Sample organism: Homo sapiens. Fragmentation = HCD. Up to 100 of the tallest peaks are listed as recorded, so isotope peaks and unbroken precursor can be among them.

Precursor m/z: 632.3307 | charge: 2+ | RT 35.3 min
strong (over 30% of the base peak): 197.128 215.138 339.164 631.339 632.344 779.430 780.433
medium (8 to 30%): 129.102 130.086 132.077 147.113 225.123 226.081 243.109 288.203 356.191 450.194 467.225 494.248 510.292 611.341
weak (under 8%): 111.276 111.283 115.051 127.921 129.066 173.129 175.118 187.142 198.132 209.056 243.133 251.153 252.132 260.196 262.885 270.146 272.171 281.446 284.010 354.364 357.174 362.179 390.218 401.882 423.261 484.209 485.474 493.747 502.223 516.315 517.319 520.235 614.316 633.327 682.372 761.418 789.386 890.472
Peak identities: y1-18 (129.102); y1-17 (130.086); y1 (147.113); a2 (215.138); b2-18 (225.123); NQ internal (243.109); b2 (243.133); PAT-18 internal (252.132); y2 (260.196); PAT internal (270.146); b3-18 (339.164); LNQ internal (356.191); b3 (357.174); y7^2 (390.218); y3 (423.261); b4-18 (467.225); y4 (510.292); y5 (611.341); PATSYL internal (633.327); y6 (682.372); y7-18 (761.418); y7 (779.430); y7 isotope (780.433); y8-17 (890.472)
Plausible peptides:
1. ELNQPATSYLK, 0.99
Modifications: none | Molecular formula: C56H90N14O19 | Theoretical neutral mass: 1262.6507 Da | Species: Homo sapiens | Precursor neutral mass: 1262.647 Da